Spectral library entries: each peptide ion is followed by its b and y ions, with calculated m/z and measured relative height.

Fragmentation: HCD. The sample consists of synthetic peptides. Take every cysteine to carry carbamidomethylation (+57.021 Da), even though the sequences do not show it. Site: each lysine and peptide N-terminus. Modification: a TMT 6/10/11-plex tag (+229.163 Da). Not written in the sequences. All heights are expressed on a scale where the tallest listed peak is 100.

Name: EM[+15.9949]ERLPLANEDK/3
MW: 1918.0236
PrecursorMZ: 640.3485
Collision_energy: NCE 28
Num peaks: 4
376.2757 100 y1
491.3027 50 y2
642.8773 50 y9²⁺
772.3848 100 b11²⁺

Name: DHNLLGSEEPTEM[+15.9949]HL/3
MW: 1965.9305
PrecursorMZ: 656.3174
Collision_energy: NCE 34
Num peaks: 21
132.1019 2 y1
241.6317 7 b2²⁺
269.1608 10 y2
298.6531 100 b3²⁺
345.1971 6 b1
355.1952 33 b4²⁺
372.1733 3 y6²⁺
411.7372 3 b5²⁺
416.1962 4 y3
440.2479 5 b6²⁺
482.2561 21 b2
483.7639 1 b7²⁺
545.2388 1 y4
596.2990 18 b3
646.2865 1 y5
661.3329 1 b10²⁺
709.3831 8 b4
743.3392 8 y6
822.4671 3 b5
879.4886 2 b6
1145.4779 3 y10

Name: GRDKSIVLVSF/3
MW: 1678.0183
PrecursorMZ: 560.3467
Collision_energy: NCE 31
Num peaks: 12
166.0863 19 y1
253.1183 29 y2
279.6635 2 b3²⁺
352.1867 1 y3
443.2928 38 b2
501.8085 1 b5²⁺
558.3505 10 b6²⁺
607.8847 41 b7²⁺
664.4268 100 b8²⁺
713.9609 51 b9²⁺
757.4769 18 b10²⁺
1327.8462 1 b8